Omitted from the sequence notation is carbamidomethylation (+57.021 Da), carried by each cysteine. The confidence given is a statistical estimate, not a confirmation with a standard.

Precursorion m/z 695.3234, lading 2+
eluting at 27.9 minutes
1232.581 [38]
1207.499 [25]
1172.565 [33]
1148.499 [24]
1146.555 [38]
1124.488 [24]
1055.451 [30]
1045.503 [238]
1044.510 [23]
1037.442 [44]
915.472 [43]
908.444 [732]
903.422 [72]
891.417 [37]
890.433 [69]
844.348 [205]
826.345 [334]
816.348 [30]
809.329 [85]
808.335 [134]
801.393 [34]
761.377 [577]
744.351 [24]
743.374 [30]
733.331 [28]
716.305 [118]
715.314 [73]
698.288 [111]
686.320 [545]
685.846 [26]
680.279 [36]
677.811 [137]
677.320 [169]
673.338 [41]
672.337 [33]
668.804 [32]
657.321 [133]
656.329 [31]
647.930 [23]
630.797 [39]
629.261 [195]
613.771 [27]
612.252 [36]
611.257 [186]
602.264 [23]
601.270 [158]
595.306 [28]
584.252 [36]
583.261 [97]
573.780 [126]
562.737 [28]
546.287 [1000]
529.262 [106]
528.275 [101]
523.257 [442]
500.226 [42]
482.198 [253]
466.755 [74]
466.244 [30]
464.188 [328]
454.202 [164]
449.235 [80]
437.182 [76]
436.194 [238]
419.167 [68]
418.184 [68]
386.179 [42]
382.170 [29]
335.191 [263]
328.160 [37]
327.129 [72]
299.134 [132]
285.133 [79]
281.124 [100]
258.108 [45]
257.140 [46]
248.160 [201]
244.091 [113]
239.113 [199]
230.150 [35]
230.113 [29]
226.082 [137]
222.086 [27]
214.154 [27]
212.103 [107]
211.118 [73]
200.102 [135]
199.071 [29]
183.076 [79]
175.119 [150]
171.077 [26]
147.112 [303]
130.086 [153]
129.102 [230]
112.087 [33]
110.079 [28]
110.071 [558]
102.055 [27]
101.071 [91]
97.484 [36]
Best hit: ENTHFSQPNSTK
Estimated confidence: 0.99
Calculated mass: 1388.6321 Da; Matched intensity: 78%; Bonds covered: 11 of 11; From protein: Fragile X messenger ribonucleoprotein 1 (Fmr1, P35922); Location: 360-371; Species: Mus musculus; Measured neutral mass: 1388.632 Da
Fragment ions:
101.071: Q immonium
102.055: a1
110.071: H immonium
129.102: y1-H2O
130.086: y1-NH3
147.112: y1
211.118: internal-TH-CO
212.103: internal-PN
226.082: b2-H2O
230.150: y2-H2O
239.113: internal-TH
244.091: b2
248.160: y2
257.140: internal-HF-CO
281.124: internal-PNS-H2O
285.133: internal-HF
299.134: internal-PNS
327.129: b3-H2O
335.191: y3
386.179: internal-THF
449.235: y4
454.202: a4
464.188: b4-H2O
482.198: b4
500.226: internal-NTHF
523.257: y9++
528.275: y5-H2O
529.262: y5-NH3
546.287: y5
562.737: b10-H2O++
573.780: y10++
601.270: a5
611.257: b5-H2O
629.261: b5
630.797: y11++
656.329: y6-H2O
657.321: y6-NH3
686.320: prec-H2O++
698.288: b6-H2O
716.305: b6
743.374: y7-H2O
744.351: y7-NH3
761.377: y7
826.345: b7-H2O
844.348: b7
890.433: y8-H2O
891.417: y8-NH3
908.444: y8
1037.442: b9-H2O
1045.503: y9
1055.451: b9
1146.555: y10

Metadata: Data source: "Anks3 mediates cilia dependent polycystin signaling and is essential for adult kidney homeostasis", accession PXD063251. Derived from Mus musculus. Conditions of this sample: strain: Pkd1 flox/flox; Pax8rtTA; TetOCre; material: primary kidney cell culture; extract: anti-Anks3 immunoprecipitate, 75 kDa gel band. Peptides were produced with trypsin as the protease. Acquisition instrument: Q Exactive Plus.